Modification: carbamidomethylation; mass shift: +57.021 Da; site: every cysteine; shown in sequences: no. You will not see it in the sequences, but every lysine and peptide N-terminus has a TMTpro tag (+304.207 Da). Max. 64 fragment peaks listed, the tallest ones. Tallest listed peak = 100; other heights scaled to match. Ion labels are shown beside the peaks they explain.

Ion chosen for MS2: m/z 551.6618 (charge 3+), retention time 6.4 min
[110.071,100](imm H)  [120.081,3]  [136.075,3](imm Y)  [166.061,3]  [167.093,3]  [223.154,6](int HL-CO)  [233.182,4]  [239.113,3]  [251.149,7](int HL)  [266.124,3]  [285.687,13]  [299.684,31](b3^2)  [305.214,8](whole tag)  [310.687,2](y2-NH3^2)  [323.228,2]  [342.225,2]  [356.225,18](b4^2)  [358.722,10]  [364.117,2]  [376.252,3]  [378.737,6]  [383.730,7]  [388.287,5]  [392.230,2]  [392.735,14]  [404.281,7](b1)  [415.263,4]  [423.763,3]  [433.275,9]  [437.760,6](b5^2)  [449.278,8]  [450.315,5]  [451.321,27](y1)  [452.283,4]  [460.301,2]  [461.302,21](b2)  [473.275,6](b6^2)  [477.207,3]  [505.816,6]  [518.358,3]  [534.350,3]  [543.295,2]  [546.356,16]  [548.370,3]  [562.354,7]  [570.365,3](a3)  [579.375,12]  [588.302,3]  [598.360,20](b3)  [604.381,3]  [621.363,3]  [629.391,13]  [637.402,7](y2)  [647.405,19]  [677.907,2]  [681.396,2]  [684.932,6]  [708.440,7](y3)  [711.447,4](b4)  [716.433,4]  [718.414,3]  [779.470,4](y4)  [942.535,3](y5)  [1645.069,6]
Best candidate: VGHLYAAWK
Estimated confidence: high, 99%
Other candidates: none
Modifications: only the fixed ones; Molecular formula: C67[13C]14H123N15[15N]4O17; Monoisotopic mass: 1651.9695 Da; Bond coverage: 8 of 8; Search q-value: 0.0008; Source protein: Hyaluronan and proteoglycan link protein 2 (HAPLN2, Q9GZV7); Protein positions: 275-283; Taxon: Homo sapiens; Stretches of unproven order: none

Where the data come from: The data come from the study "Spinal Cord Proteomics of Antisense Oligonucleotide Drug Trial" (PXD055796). Sample from Homo sapiens. Recorded for this sample: run type: fraction series; material: spinal cord tissue; extract: high-pH reversed-phase peptide fraction; fraction: 24. Digestion of the proteins employed trypsin. Acquisition: HCD on Orbitrap Astral.